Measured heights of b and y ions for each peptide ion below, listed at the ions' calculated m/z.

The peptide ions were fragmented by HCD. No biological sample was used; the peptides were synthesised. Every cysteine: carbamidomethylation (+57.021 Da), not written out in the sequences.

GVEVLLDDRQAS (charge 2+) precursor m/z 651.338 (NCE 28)
106.050, 3 y1 / 157.097, 45 b2 / 177.087, 5 y2 / 286.140, 82 b3 / 305.146, 1 y3
385.208, 51 b4 / 402.696, 1 y7^2 / 459.238, 4 y8^2 / 461.247, 9 y4 / 498.292, 29 b5
508.772, 2 y9^2 / 563.299, 2 b10^2 / 573.293, 2 y10^2 / 576.274, 29 y5 / 598.817, 5 b11^2
611.376, 7 b6 / 622.828, 2 y11^2 / 691.301, 70 y6 / 726.403, 1 b7 / 804.385, 100 y7
917.469, 84 y8 / 997.531, 7 b9 / 1016.537, 28 y9 / 1125.590, 6 b10 / 1145.580, 12 y10
1196.627, 1 b11

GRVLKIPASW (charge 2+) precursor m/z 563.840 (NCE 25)
205.097, 11 y1 / 214.130, 4 b2 / 292.129, 35 y2 / 313.198, 1 b3 / 334.234, 1 b6^2
363.166, 2 y3 / 382.761, 9 b7^2 / 418.279, 34 b8^2 / 426.282, 6 b4 / 460.219, 87 y4
461.795, 59 b9^2 / 554.377, 18 b5 / 573.303, 11 y5 / 667.461, 100 b6 / 701.398, 3 y6
814.482, 2 y7 / 835.551, 21 b8 / 913.551, 3 y8 / 922.583, 6 b9

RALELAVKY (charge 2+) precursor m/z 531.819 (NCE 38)
182.081, 6 y1 / 310.176, 29 y2 / 341.230, 2 b3 / 409.245, 1 y3 / 470.272, 28 b4
583.356, 34 b5 / 654.393, 100 b6 / 753.462, 41 b7 / 881.557, 4 b8

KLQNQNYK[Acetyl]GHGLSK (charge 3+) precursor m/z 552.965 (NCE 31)
147.113, 15 y1 / 234.145, 22 y2 / 242.186, 8 b2 / 271.158, 8 y5^2 / 299.669, 10 y6^2
306.677, 2 b5^2 / 347.229, 5 y3 / 363.698, 4 b6^2 / 370.245, 13 b3 / 384.722, 13 y7^2
404.250, 33 y4 / 466.253, 26 y8^2 / 484.288, 7 b4 / 523.275, 10 y9^2 / 541.309, 22 y5
587.304, 4 y10^2 / 598.331, 100 y6 / 612.346, 14 b5 / 627.323, 10 b10^2 / 644.326, 17 y11^2
655.834, 17 b11^2 / 708.355, 14 y12^2 / 712.376, 11 b12^2 / 726.389, 28 b6 / 755.892, 16 b13^2
764.897, 34 y13^2 / 768.436, 64 y7 / 889.453, 26 b7 / 931.500, 24 y8 / 1045.542, 12 y9
1059.558, 2 b8 / 1116.580, 5 b9 / 1287.644, 5 y11

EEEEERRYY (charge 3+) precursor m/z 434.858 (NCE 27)
182.081, 4 y1 / 259.092, 2 b2 / 329.177, 9 y4^2 / 393.698, 27 y5^2 / 458.220, 47 y6^2
501.246, 1 y3 / 522.741, 100 y7^2 / 587.262, 21 y8^2

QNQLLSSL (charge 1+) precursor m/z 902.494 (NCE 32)
219.134, 3 y2 / 243.109, 62 b2 / 371.167, 100 b3 / 484.251, 48 b4 / 597.336, 13 b5
684.367, 5 b6

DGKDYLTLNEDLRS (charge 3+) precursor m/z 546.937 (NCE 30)
106.050, 3 y1 / 262.151, 10 y2 / 301.151, 5 b3 / 310.156, 5 y5^2 / 346.666, 2 b6^2
367.177, 6 y6^2 / 375.235, 59 y3 / 397.190, 11 b7^2 / 416.178, 12 b4 / 423.719, 5 y7^2
490.262, 37 y4 / 575.275, 2 b10^2 / 579.241, 27 b5 / 619.305, 38 y5 / 692.325, 33 b6
733.348, 100 y6 / 793.373, 35 b7 / 846.432, 19 y7 / 906.457, 6 b8 / 947.479, 7 y8
1020.500, 1 b9

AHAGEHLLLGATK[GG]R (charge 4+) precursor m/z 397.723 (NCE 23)
175.119, 13 y1 / 209.103, 46 b2 / 259.656, 16 y3^2 / 280.140, 7 b3 / 295.174, 11 y4^2
302.135, 33 b6^2 / 323.685, 7 y5^2 / 358.677, 66 b7^2 / 380.227, 14 y6^2 / 415.219, 77 b8^2
417.257, 27 y2 / 436.769, 7 y7^2 / 460.597, 9 y12^3 / 466.204, 6 b5 / 471.761, 28 b9^2
500.272, 100 b10^2 / 518.305, 34 y3 / 535.791, 30 b11^2 / 586.315, 2 b12^2 / 589.342, 33 y4
603.263, 28 b6 / 626.362, 3 y10^2 / 646.363, 30 y5 / 716.347, 9 b7 / 759.447, 7 y6
829.432, 4 b8